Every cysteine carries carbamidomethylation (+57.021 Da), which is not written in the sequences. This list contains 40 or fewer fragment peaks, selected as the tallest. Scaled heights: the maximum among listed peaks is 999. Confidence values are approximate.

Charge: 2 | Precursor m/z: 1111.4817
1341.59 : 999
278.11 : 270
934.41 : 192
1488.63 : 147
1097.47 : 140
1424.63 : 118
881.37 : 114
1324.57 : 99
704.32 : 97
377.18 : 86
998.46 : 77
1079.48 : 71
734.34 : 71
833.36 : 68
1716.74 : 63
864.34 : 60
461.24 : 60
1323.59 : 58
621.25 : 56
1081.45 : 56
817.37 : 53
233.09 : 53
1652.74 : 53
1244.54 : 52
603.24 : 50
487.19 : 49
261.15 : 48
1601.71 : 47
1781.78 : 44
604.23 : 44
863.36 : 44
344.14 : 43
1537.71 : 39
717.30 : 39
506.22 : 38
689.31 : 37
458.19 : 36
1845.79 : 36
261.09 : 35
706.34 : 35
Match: YNVEDLM[+15.9949]PFYTENEAENK (firm, 99%)
Mods: oxidation on M7 | Calculated monoisotopic mass: 2220.9521 Da | Precursor error: -1.5 ppm | Bonds covered: 13 of 17 | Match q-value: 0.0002 | Protein match: Putative lipoprotein (PBR_1095, D8E006) | Position in protein: 159-176 | Organism: Segatella baroniae | Precursor neutral mass: 2220.949 Da | Residues the ladder does not order: Y1-N2, N13-E14, A15-E16, N17-K18
Peak labels:
1341.59 : 999 y11
278.11 : 270 b2
934.41 : 192 y8
1488.63 : 147 y12
1097.47 : 140 y9
1424.63 : 118 y12-CH4SO
881.37 : 114 b7
1324.57 : 99 y11-NH3
704.32 : 97 y6
377.18 : 86 b3
998.46 : 77 n/a
1079.48 : 71 p-CH4SO^2
734.34 : 71 b6
833.36 : 68 y7
1716.74 : 63 y14
864.34 : 60 b7-NH3
461.24 : 60 y4
1323.59 : 58 y11-H2O
621.25 : 56 b5
1081.45 : 56 n/a
817.37 : 53 b7-CH4SO
233.09 : 53 n/a
1652.74 : 53 y14-CH4SO
1244.54 : 52 y10
603.24 : 50 b5-H2O
487.19 : 49 n/a
261.15 : 48 y2
1601.71 : 47 y13
1781.78 : 44 y15-CH4SO
604.23 : 44 n/a
863.36 : 44 b7-H2O
344.14 : 43 int(VED)
1537.71 : 39 y13-CH4SO
717.30 : 39 b6-NH3
506.22 : 38 b4
689.31 : 37 n/a
458.19 : 36 int(NVED)
1845.79 : 36 y15
261.09 : 35 b2-NH3
706.34 : 35 a6

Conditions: Sampled organism(s): Segatella baroniae B14. Recorded for this sample: strain: B14; material: cells; medium: M2-B. Proteins were digested with trypsin. Acquisition details: instrument Q Exactive HF, fragmentation HCD.